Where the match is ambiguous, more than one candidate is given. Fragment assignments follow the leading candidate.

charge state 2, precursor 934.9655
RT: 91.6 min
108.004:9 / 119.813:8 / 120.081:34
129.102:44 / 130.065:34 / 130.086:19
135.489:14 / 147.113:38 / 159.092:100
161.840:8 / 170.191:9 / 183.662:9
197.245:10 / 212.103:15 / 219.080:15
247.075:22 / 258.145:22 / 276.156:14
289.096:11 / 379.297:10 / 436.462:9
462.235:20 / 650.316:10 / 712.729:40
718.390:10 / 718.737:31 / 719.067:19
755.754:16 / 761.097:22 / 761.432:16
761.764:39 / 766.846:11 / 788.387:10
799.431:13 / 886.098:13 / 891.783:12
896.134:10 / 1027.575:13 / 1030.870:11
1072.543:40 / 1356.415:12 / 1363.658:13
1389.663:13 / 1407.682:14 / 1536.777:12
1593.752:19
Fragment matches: y1 (147.113), y2 (276.156), y3 (462.235), y5 (650.316), b2 (247.075), b10 (1072.543), b13 (1407.682), y1-H2O (129.102), y1-NH3 (130.086), y2-H2O (258.145), b14-H2O++ (788.387), a2 (219.080), F immonium (120.081), W immonium (159.092)
Suggested sequence: DMLLERGVSAFSTWEK 0.90
Molecular formula: C83H129N21O26S
Theoretical neutral mass: 1867.9138 Da
Bonds covered: 6 of 15
Precursor neutral mass: 1867.916 Da

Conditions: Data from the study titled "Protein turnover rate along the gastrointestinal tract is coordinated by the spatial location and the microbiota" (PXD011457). Organism(s): Mus musculus. Conditions of this sample: fraction: SAX fraction pH 3. The digesting enzyme was trypsin. These are HCD spectra.